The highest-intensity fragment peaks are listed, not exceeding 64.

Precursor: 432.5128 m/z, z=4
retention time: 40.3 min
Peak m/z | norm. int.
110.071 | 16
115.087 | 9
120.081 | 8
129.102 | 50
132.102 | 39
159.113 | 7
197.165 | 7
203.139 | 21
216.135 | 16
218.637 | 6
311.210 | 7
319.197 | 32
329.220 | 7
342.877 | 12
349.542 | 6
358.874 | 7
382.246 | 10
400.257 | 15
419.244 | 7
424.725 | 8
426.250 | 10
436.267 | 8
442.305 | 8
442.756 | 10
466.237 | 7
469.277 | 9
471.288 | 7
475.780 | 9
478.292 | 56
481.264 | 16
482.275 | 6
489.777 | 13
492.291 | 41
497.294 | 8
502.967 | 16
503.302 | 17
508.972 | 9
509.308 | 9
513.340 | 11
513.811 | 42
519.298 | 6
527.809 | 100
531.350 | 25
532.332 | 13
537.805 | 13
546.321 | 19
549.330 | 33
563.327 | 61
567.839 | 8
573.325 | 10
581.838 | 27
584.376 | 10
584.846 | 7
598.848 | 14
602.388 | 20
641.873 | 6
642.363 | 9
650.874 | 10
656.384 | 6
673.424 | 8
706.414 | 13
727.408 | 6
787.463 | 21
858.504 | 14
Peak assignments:
y2: 203.139
int. SKL-H2O: 311.210
int. SKL: 329.220
int. ASKL: 400.257
int. SKLL: 442.305
b7²⁺: 442.756
b8²⁺: 492.291
b14³⁺: 508.972
b14³⁺ 13C: 509.308
y5-H2O: 513.340
y11-NH3²⁺: 513.811
b9-NH3²⁺: 519.298
b9²⁺: 527.809
y5: 531.350
b10²⁺: 563.327
y6-H2O: 584.376
b11²⁺: 598.848
y6: 602.388
b12²⁺: 642.363
y13-NH3²⁺: 656.384
y7: 673.424
b13²⁺: 706.414
Peptide call: RNKERISVAAASKLLA (0.99)
Modifications: none
Elemental formula: C74H135N25O22
Calculated mass: 1726.0214 Da
Precursor mass error: +0.4 ppm
Cleavages seen: 8 of 15
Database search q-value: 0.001
Organism: Homo sapiens
Observed mass: 1726.022 Da
Residues the ladder does not order: R1-S7, L15-A16

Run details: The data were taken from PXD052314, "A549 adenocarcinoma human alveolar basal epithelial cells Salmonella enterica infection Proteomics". The study covers Escherichia coli and Homo sapiens. The sample: strain: A549; material: cells. Enzyme: none (no digestion step). Setup: Orbitrap Exploris 480, HCD.